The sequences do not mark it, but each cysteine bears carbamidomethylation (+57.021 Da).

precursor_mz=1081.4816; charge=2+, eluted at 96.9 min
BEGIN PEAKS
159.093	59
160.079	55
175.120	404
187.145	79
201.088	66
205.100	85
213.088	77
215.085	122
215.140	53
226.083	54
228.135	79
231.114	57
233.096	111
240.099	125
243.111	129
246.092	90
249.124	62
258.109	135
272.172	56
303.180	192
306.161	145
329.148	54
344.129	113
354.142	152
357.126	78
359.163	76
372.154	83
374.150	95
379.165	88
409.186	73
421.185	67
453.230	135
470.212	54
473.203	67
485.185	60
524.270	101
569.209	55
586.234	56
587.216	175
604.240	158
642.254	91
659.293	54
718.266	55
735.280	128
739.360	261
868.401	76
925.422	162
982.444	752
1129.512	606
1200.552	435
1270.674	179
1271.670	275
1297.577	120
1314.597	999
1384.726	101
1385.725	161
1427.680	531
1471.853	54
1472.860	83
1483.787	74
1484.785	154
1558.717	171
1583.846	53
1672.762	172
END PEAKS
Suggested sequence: MTEQNMINAFGGESQAFMR
P(correct): 0.99
Elemental formula: C90H140N26O30S3; Calculated monoisotopic mass: 2160.9391 Da; Backbone bonds with an ion: 15 of 18; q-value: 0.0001; Source protein: Rubrerythrin-2 (rbr, Q1Q539); Location: 4-22; Measured neutral mass: 2160.949 Da
Explained peaks:
175.120: y1
205.100: a2
215.085: b2-18
228.135: int(IN)
233.096: b2
240.099: int(EQ-18)
243.111: int(QN)
246.092: int(NM)
258.109: int(EQ)
306.161: y2
344.129: b3-18
354.142: int(EQN-18)
372.154: int(EQN)
374.150: int(QNM)
453.230: y3
473.203: int(TEQN)
524.270: y4
586.234: b5-18
587.216: b5-17
604.240: b5
735.280: b6
739.360: y6
868.401: y7
925.422: y8
982.444: y9
1129.512: y10
1200.552: y11
1297.577: y12-17
1314.597: y12
1427.680: y13
1558.717: y14
1672.762: y15

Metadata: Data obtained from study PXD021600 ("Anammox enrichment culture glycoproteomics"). The study's record names Candidatus Kuenenia stuttgartensis and Candidatus Brocadia sapporoensis. Experimental condition: material: enrichment culture biomass. Protein digestion was performed with trypsin. Instrument used: Q Exactive. Fragmentation used: HCD.